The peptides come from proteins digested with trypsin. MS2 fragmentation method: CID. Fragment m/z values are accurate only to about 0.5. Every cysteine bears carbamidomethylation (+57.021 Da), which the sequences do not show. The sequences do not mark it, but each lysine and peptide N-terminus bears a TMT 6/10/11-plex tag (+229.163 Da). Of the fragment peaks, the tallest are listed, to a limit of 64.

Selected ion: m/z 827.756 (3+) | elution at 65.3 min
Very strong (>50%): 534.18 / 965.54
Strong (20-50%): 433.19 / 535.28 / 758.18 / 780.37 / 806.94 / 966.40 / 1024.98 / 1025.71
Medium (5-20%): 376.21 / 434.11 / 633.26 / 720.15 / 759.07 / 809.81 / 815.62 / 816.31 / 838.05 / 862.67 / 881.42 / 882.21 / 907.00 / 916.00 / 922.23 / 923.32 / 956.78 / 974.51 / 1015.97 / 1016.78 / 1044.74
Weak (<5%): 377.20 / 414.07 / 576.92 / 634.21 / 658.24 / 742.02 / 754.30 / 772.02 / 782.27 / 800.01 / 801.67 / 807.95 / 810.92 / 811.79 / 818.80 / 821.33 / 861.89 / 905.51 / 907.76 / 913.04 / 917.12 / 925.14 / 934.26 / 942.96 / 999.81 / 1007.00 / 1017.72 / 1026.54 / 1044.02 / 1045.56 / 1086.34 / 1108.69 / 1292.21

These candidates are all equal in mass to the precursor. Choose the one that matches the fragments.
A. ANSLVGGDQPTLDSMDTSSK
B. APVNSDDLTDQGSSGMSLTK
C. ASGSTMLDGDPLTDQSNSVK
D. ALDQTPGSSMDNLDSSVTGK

ALDQTPGSSMDNLDSSVTGK, labeled D. Matched b and y ions by option: 2 for A, 2 for B, 4 for C and 14 for D.

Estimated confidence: firm
Marked peaks:
mz,ion
376.21,y(1)
377.20,y(1) M+1
414.07,b(2)
433.19,y(2)
434.11,y(2) M+1
534.18,y(3)
535.28,y(3) M+1
633.26,y(4)
634.21,y(4) M+1
720.15,y(5)
742.02,y(12)++
758.18,b(5)
759.07,b(5) M+1
780.37,b(13)++
862.67,y(15)++
881.42,b(15)++
913.04,y(16)++
916.00,b(16)-H2O++
922.23,y(7)
923.32,y(7) M+1
965.54,b(17)-H2O++
974.51,b(17)++
1015.97,b(18)-H2O++
1024.98,b(18)++
1086.34,b(9)